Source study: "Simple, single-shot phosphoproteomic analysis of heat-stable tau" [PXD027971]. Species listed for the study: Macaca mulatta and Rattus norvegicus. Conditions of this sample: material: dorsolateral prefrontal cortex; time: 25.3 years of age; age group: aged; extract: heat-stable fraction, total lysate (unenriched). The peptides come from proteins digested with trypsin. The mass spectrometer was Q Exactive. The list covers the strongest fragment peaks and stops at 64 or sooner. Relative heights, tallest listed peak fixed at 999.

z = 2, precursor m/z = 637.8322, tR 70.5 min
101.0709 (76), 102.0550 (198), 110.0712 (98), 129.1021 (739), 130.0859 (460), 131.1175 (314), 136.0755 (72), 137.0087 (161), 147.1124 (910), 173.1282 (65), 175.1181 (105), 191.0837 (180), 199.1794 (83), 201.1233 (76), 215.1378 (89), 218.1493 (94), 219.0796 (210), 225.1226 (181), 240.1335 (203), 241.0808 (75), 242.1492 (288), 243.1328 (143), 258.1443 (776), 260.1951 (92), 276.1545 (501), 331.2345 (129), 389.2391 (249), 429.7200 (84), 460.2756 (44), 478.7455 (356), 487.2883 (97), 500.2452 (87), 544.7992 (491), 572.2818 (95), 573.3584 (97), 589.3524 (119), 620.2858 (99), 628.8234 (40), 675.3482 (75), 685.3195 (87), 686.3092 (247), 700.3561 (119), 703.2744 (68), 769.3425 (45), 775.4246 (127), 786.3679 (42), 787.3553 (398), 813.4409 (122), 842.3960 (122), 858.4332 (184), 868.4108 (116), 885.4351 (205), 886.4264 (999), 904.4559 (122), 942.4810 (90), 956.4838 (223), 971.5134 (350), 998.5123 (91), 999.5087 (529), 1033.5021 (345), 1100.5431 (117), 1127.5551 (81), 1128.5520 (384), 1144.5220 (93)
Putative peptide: AN[Deamidated]DRLDTVIEK
Confidence: very high
Modifications: deamidation on N2 | Elemental formula: C53H91N15O21 | Error: -1.2 ppm | Bond coverage: 7 of 10 | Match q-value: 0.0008 | Precursor neutral mass: 1273.650 Da
Peak assignments:
101.0709 76 ?
102.0550 198 immonium E
110.0712 98 ?
129.1021 739 y1-H2O
130.0859 460 y1-NH3
131.1175 314 ?
136.0755 72 ?
137.0087 161 ?
147.1124 910 y1
173.1282 65 int. TV-CO
175.1181 105 ?
191.0837 180 ?
199.1794 83 ?
201.1233 76 int. TV
215.1378 89 int. IE-CO
218.1493 94 ?
219.0796 210 ?
225.1226 181 int. IE-H2O
240.1335 203 ?
241.0808 75 ?
242.1492 288 ?
243.1328 143 int. IE
258.1443 776 y2-H2O
260.1951 92 ?
276.1545 501 y2
331.2345 129 ?
389.2391 249 y3
429.7200 84 ?
460.2756 44 ?
478.7455 356 ?
487.2883 97 y8^2
500.2452 87 int. N[Deamidated]DRL
544.7992 491 y9^2
572.2818 95 ?
573.3584 97 ?
589.3524 119 y5
620.2858 99 ?
628.8234 40 prec-H2O^2
675.3482 75 ?
685.3195 87 ?
686.3092 247 b6
700.3561 119 ?
703.2744 68 ?
769.3425 45 b7-H2O
775.4246 127 ?
786.3679 42 ?
787.3553 398 b7
813.4409 122 ?
842.3960 122 ?
858.4332 184 a8
868.4108 116 b8-H2O
885.4351 205 ?
886.4264 999 b8
904.4559 122 ?
942.4810 90 ?
956.4838 223 ?
971.5134 350 a9
998.5123 91 ?
999.5087 529 b9
1033.5021 345 ?
1100.5431 117 ?
1127.5551 81 ?
1128.5520 384 b10
1144.5220 93 ?